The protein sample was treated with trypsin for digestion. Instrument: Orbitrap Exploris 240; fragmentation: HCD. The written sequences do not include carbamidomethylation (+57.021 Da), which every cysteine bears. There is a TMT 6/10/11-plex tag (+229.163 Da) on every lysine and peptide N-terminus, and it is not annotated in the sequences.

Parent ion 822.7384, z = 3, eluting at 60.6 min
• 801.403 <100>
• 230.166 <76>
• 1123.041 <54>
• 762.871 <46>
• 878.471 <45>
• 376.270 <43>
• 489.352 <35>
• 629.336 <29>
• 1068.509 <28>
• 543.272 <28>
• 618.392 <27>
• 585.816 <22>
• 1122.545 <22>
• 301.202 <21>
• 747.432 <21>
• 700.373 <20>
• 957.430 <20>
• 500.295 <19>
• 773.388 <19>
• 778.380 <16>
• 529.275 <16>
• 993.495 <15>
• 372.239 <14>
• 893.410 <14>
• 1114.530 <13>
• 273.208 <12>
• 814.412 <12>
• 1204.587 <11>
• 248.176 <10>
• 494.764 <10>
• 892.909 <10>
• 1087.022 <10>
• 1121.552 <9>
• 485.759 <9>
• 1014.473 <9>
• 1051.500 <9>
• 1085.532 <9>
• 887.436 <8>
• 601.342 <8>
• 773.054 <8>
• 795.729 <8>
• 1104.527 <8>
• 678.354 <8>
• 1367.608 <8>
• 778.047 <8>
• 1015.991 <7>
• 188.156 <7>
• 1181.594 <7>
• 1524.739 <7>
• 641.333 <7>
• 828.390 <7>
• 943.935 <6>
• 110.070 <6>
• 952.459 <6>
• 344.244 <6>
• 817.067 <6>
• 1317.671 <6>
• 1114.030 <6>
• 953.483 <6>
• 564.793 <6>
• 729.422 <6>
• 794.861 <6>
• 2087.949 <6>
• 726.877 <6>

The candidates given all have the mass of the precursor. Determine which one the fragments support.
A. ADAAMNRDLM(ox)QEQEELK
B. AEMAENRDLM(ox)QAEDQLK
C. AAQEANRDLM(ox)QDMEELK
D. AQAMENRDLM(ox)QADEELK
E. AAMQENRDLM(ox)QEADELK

AAQEANRDLM(ox)QDMEELK, labeled C. b and y ions matched in the spectrum: 5 for A, 4 for B, 16 for C, 6 for D and 5 for E.

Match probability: 0.99
Explained peaks:
cleaved tag 230.166
a1 273.208
b1 301.202
a2 344.244
b2 372.239
y1 376.270
b7++ 485.759
y2 489.352
b3 500.295
b8++ 543.272
a4 601.342
y3 618.392
b4 629.336
b5 700.373
y4-H2O 729.422
y4 747.432
precursor-CH4SO+++ 801.403
b6 814.412
precursor-NH3+++ 817.067
y5 878.471
b7-NH3 953.483
y6 993.495
b8-NH3 1068.509
b8 1085.532
y7-NH3 1104.527
y7 1121.552
b9-NH3 1181.594
y8-CH4SO 1204.587
y9-CH4SO 1317.671
b12-CH4SO 1524.739